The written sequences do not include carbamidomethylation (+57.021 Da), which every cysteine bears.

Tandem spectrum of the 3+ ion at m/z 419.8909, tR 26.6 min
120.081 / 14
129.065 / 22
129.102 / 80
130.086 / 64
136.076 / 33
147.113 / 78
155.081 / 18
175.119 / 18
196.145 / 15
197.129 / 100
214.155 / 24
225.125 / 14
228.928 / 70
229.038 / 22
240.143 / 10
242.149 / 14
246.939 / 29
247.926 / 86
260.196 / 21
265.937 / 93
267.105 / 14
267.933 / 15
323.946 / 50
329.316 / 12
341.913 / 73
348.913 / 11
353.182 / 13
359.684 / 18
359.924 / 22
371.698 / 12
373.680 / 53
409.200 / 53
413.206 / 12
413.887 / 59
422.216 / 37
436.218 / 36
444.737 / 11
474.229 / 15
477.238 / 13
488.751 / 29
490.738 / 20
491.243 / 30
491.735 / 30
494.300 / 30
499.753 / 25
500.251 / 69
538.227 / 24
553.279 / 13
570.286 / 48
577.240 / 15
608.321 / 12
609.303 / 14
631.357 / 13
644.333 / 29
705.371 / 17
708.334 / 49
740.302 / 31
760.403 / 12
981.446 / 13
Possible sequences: {"QLQQEHAYLK": "high"}
Molecular formula: C56H88N16O17 | Calculated monoisotopic mass: 1256.6513 Da | Precursor error: -0.4 ppm | Share of listed intensity explained: 41% | Cleavages seen: 7 of 9 | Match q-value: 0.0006
Labelled peaks:
y1	147.113
y2	260.196
y4	494.300
y5	631.357
y6	760.403
y7^2	444.737
b2	242.149
y1-18	129.102
y1-17	130.086
y6-18^2	371.698
y7-17^2	436.218
y8-18^2	499.753
y8-17^2	500.251
b2-17	225.125
b3-17	353.182
b5-18	609.303
b6-18^2	373.680
b7-18^2	409.200
b8-17	981.446
b8-18^2	490.738
a2	214.155
parent-18^3	413.887
imm. Y	136.076

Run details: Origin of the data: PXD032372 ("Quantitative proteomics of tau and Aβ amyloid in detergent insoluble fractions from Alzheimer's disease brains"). organism=Homo sapiens. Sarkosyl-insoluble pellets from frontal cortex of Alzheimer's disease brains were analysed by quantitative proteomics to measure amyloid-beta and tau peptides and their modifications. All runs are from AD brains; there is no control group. The sample: material: frontal cortex; clinical group: Alzheimer's disease. Enzyme used for proteolysis: trypsin. The fragmentation method was HCD, and the measurements were made on Orbitrap Eclipse.